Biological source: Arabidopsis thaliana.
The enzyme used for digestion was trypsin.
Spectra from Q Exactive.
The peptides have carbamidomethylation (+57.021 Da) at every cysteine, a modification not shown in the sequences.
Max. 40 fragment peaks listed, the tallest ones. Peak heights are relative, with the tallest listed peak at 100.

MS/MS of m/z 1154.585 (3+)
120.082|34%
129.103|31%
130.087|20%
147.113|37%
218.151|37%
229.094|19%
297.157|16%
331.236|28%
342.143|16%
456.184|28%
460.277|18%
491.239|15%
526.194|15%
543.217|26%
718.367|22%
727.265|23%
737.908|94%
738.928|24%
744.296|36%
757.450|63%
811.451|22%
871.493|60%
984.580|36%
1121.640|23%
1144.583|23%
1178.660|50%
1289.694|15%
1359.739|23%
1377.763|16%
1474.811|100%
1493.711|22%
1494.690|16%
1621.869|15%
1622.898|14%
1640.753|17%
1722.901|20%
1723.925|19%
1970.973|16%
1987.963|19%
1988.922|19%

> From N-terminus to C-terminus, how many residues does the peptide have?
Length: 32 residues.

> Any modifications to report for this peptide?
Yes, the peptide is modified: acetylation on the N-terminus.

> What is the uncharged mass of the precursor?
That works out to 3460.733 Da: (m/z − 1.00728) × 3.

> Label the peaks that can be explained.
147.113,y1 +K
218.151,y2 +A
331.236,y3 +L
460.277,y4 +E
757.450,y7 +PSL
871.493,y8 +N
984.580,y9 +I
1121.640,y10 +H
1178.660,y11 +G
1377.763,y13 +AQ
1474.811,y14 +P
737.908,y14(2+)
1621.869,y15 +F
811.451,y15(2+)
1359.739,y25(2+)
342.143,b3 +[+42.0106]-ANN
456.184,b4 +N
543.217,b5 +S
744.296,b7 +NS
1640.753,b15
1987.963,b18 +VTF
129.103,y1-H2O
130.087,y1-NH3
1289.694,y12-NH3
526.194,b5-NH3
727.265,b7-NH3
229.094,NN internal
297.157,PAQ internal
491.239,PAQGH internal
120.082,imm(F)

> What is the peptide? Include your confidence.
[+42.0106]-ANNNSNSPTGPHFLFVTFPAQGHINPSLELAK (high, 99%)

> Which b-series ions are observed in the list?
b3, b4, b5, b7, b15 and b18.